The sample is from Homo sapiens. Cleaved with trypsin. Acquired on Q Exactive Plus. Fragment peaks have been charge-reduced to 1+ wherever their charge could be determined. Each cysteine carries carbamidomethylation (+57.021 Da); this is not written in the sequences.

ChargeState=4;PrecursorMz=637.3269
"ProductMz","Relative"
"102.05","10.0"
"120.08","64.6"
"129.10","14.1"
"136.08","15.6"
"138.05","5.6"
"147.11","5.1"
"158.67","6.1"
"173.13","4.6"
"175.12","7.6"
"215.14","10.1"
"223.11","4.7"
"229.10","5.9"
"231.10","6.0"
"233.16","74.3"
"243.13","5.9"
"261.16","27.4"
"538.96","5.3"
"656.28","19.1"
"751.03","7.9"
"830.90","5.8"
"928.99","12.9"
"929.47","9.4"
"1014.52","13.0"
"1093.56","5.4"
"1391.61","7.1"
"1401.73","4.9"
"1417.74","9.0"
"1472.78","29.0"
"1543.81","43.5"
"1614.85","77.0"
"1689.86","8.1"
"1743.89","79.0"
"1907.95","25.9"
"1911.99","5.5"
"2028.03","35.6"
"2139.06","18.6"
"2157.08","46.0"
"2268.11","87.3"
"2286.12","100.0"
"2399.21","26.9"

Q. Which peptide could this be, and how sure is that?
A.
#1 FLEEGNLEAAASEKQRVEELQR - 99%

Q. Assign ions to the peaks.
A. y1+ 175.12; y11+ 1401.73; y12+ 1472.78; y13+ 1543.81; y14+ 1614.85; y14+++ 538.96; y15+ 1743.89; y16++ 928.99; y18+ 2028.03; y18++ 1014.52; y19+ 2157.08; y20+ 2286.12; y21+ 2399.21; b2+ 261.16; y19-H2O+ 2139.06; y20-H2O+ 2268.11; a2+ 233.16; int(LE-CO) 215.14; int(LE) 243.13; imm. E 102.05; imm. F 120.08

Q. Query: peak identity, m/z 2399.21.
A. The peak at m/z 2399.21 belongs to y21+, i.e. the last 21 residues (LEEGNLEAAASEKQRVEELQR), charge 1+.

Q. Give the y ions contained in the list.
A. y1, y11, y12, y13, y14, y15, y16, y18, y19, y20 and y21.

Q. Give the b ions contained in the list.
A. b2.

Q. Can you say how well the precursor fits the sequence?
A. Since the calculated m/z is 637.3266, the error works out to +0.5 ppm.